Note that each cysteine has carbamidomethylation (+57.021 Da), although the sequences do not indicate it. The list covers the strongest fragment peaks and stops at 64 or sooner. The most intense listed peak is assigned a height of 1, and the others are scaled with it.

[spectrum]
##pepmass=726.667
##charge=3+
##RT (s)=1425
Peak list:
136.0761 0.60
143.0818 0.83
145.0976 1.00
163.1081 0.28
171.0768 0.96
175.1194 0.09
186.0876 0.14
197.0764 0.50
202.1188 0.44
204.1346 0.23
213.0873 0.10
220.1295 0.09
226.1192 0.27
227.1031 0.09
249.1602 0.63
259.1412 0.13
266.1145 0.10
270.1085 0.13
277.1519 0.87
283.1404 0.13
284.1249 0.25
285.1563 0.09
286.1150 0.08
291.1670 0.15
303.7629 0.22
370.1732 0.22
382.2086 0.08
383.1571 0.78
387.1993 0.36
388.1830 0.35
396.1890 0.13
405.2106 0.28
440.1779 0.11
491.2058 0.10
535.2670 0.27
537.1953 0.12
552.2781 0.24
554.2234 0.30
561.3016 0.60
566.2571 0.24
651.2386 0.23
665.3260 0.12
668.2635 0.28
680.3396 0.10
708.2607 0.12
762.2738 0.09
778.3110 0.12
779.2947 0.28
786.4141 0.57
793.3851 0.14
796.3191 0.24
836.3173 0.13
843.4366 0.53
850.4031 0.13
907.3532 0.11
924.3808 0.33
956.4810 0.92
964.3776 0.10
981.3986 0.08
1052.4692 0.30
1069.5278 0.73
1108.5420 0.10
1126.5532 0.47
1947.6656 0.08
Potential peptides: no reliable match

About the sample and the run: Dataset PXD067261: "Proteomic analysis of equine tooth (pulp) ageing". The biological material was derived from Equus caballus. Sample conditions: material: dental pulp of cheek tooth; extract: guanidine hydrochloride extract. Protein digestion was performed with trypsin. Instrument: Q Exactive HF.